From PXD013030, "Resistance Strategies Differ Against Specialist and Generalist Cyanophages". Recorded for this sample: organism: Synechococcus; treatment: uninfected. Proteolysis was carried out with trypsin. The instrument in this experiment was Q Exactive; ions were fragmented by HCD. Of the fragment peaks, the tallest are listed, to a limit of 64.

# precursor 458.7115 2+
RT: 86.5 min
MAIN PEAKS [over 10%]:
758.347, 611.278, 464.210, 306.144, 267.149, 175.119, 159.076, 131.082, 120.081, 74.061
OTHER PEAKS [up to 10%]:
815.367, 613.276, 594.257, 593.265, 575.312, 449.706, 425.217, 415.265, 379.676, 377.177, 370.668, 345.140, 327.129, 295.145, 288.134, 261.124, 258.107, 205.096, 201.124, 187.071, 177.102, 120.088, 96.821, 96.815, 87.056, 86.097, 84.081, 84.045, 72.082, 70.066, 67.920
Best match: TGFFSSDR (99%)
Mods: none | Elemental formula: C40H57N11O14 | Calculated mass: 915.4086 Da | Mass error: -0.2 ppm | Matched intensity: 86% | Bond coverage: 6 of 7 | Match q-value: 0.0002 | Measured neutral mass: 915.408 Da
What each peak is: 74.061 (a1+) | 120.081 (immonium F) | 131.082 (a2+) | 159.076 (b2+) | 175.119 (y1+) | 177.102 (int GF-CO) | 205.096 (int GF) | 267.149 (int FF-CO) | 288.134 (b3-H2O+) | 295.145 (int FF) | 306.144 (b3+) | 370.668 (y6-H2O++) | 377.177 (y3+) | 379.676 (y6++) | 449.706 (precursor-H2O++) | 464.210 (y4+) | 593.265 (y5-H2O+) | 594.257 (y5-NH3+) | 611.278 (y5+) | 758.347 (y6+) | 815.367 (y7+)